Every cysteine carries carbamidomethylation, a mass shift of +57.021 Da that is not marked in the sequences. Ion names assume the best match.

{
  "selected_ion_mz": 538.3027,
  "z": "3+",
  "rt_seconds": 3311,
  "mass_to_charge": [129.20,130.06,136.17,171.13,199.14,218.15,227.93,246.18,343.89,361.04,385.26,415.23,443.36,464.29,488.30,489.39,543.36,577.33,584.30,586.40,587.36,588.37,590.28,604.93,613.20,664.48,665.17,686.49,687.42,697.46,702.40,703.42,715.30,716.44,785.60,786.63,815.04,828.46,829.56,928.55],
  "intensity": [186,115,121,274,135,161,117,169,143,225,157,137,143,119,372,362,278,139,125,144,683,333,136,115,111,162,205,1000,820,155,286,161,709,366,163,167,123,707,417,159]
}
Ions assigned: 218.15 = y2+; 488.30 = y5+; 587.36 = y6+; 686.49 = y7+; 343.89 = y7++; 785.60 = y8+; 664.48 = y13++; 586.40 = b6+; 715.30 = b7+; 828.46 = b8+; 464.29 = b9++; 129.20 = y1-H2O+; 443.36 = y13+++ or a5+; 588.37 = y6+ isotope; 716.44 = b7+ isotope; 829.56 = b8+ isotope
Candidates:
#1 DGLKGDELVVVNGVAK, 0.99
Modifications: none | Formula: C70H121N19O24 | Precursor error: +1.9 ppm | Bonds covered: 8 of 15 | Neutral mass: 1611.886 Da | Stretches of unproven order: D1-L3, K4-D6, N12-V14, A15-K16

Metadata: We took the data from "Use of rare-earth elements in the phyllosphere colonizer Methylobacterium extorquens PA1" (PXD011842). Material from Methylorubrum extorquens PA1 was analysed. The sample: strain: PA1; material: bacterial cells. Digested with trypsin. Spectra were recorded on Orbitrap Fusion using HCD fragmentation. Fragment m/z values are accurate only to about 0.5.